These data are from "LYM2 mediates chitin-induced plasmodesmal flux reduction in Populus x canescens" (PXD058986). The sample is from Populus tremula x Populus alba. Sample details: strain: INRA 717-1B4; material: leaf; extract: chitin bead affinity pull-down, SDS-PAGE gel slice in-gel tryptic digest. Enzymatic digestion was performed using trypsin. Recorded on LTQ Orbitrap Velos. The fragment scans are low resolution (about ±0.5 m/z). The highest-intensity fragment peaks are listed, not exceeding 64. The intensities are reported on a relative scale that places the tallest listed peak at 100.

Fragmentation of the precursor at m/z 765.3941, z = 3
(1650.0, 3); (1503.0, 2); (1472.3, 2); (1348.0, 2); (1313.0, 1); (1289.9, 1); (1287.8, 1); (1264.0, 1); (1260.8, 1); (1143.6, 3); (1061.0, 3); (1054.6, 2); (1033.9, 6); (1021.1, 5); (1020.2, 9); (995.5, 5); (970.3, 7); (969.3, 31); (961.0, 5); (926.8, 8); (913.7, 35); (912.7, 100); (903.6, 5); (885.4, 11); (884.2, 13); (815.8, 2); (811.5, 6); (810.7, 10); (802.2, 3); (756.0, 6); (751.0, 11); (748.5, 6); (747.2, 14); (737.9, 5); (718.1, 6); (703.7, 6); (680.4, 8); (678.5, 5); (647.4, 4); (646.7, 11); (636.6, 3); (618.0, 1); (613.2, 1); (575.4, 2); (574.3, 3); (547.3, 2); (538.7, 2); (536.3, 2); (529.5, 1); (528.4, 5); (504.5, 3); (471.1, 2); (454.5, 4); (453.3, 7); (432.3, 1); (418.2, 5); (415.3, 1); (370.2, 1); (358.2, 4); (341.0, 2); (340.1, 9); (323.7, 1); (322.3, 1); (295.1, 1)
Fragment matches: y3 at 418.2, y4 at 547.3, y11++ at 703.7, y13++ at 810.7, y14++ at 884.2, y15++ at 912.7, y16++ at 969.3, y17+++ at 680.4, b3 at 358.2, b5 at 528.4, b11++ at 636.6, b13++ at 751.0, y15-H2O++ at 903.6, b3-H2O at 340.1, b4-H2O at 453.3, y10++ or y16+++ at 646.7, b5 M+1 at 529.5
Putative peptide: (fo)-DITLGFVDLLRDDFVEKDR
Match confidence: tentative
Other candidates: DIT(fo)LGFVDLLRDDFVEKDR - speculative
Precursor neutral mass: 2293.160 Da